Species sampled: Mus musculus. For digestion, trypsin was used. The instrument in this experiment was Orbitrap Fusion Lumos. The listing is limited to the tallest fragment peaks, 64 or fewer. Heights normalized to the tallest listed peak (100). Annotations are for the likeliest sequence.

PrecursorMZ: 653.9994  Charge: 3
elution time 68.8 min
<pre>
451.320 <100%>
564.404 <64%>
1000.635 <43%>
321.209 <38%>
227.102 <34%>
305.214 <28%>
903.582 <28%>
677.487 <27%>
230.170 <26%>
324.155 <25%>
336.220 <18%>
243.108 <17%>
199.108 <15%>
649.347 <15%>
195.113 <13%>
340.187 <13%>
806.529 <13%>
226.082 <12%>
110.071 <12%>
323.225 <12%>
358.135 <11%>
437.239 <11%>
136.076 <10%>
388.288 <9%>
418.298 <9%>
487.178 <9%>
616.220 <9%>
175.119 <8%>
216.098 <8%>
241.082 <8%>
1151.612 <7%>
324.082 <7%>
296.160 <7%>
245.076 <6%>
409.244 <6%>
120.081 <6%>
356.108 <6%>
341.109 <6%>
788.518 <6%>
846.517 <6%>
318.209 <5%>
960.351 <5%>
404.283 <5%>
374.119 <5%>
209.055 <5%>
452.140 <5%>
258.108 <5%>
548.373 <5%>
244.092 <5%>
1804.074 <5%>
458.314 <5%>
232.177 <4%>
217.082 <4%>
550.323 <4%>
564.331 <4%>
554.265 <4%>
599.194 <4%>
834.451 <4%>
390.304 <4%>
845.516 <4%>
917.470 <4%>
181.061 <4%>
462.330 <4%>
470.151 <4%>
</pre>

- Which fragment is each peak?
  y(1) at 451.320; y(2) at 564.404; y(6) at 1000.635; internal-EP at 227.102; whole tag at 305.214; y(5) at 903.582; y(3) at 677.487; internal-EPP at 324.155; b(2) at 243.108; internal-EP-CO at 199.108; internal-PP at 195.113; internal-PEL at 340.187; y(4) at 806.529; b(2)-NH3 at 226.082; b(3) at 358.135; internal-PPEL at 437.239; b(4) at 487.178; b(5) at 616.220; internal-SQ at 216.098; internal-DE at 245.076; internal-DEE-H2O at 356.108; b(3)-NH3 at 341.109; y(4)-H2O at 788.518; b(8) at 960.351; internal-DEE at 374.119; internal-QE at 258.108; internal-QD at 244.092; internal-ES at 217.082; internal-PPELL at 550.323; b(5)-NH3 at 599.194; b(4)-NH3 at 470.151

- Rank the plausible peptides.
  NQDEESQEPPELLK[+304.2071]
Confidence in the match: almost certain
Also possible: none close

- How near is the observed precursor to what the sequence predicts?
  m/z (calc) = 653.9992; error = +0.3 ppm.

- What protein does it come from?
  ATP-binding cassette sub-family F member 1 (Abcf1, Q6P542), residues 582 to 595.